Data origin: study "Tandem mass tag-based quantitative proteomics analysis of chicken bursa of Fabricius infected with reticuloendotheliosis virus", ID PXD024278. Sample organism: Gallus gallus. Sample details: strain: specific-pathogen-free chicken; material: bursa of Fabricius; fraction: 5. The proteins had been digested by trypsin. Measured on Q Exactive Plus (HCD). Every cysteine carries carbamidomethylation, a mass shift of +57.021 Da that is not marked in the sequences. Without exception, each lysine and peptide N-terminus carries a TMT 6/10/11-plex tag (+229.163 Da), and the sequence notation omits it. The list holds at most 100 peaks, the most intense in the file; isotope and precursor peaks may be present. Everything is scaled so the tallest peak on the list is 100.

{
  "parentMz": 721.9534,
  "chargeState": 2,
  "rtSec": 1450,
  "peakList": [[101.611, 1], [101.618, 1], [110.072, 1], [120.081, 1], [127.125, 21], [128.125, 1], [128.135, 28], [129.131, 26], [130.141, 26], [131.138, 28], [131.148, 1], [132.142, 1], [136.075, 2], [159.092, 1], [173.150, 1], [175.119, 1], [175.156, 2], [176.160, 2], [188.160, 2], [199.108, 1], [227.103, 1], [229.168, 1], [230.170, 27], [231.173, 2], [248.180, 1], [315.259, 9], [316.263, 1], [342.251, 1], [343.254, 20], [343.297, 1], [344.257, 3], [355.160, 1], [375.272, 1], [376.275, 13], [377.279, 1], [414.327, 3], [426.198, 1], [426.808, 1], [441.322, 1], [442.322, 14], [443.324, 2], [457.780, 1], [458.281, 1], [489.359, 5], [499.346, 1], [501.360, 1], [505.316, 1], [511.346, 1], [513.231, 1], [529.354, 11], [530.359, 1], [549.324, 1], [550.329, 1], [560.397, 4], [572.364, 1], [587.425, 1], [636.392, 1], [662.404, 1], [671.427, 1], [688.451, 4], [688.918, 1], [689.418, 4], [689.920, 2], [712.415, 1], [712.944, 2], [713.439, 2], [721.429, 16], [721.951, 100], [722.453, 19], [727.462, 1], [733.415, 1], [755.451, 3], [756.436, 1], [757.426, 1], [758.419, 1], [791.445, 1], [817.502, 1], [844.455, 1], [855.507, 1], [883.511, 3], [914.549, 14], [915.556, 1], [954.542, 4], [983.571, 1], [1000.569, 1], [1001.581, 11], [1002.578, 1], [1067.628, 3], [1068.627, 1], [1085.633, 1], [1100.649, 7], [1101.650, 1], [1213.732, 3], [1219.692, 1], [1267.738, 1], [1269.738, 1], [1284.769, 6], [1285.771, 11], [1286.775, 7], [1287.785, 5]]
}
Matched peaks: 127.125 reporter, 128.125 reporter, 128.135 reporter, 129.131 reporter, 130.141 reporter, 131.138 reporter, 131.148 reporter, 132.142 reporter isotope, 199.108 int PE-CO, 227.103 int PE, 230.170 cleaved tag, 231.173 cleaved tag isotope, 315.259 a1, 316.263 a1 isotope, 343.254 b1, 344.257 b1 isotope, 355.160 int PEQ, 376.275 y1, 377.279 y1 isotope, 414.327 a2, 426.198 int PEQA, 442.322 b2, 443.324 b2 isotope, 457.780 y6++, 458.281 y6++ isotope, 489.359 y2, 501.360 a3, 511.346 b3-H2O, 529.354 b3, 530.359 b3 isotope, 560.397 y3, 671.427 y4-NH3, 688.451 y4, 712.944 p-H2O++, 721.951 p++, 722.453 p++ isotope, 755.451 b5, 817.502 y5, 855.507 a6, 883.511 b6, 914.549 y6, 915.556 y6 isotope, 954.542 b7, 983.571 y7-H2O, 1001.581 y7, 1002.578 y7 isotope, 1067.628 b8, 1068.627 b8 isotope, 1100.649 y8, 1101.650 y8 isotope
Match: LVSPEQALK - 0.99
Modifications: only the fixed ones | Error: +0.9 ppm | Matched intensity: 83% | Bonds covered: 8 of 8 | Protein's organism: Gallus gallus | Neutral mass: 1441.892 Da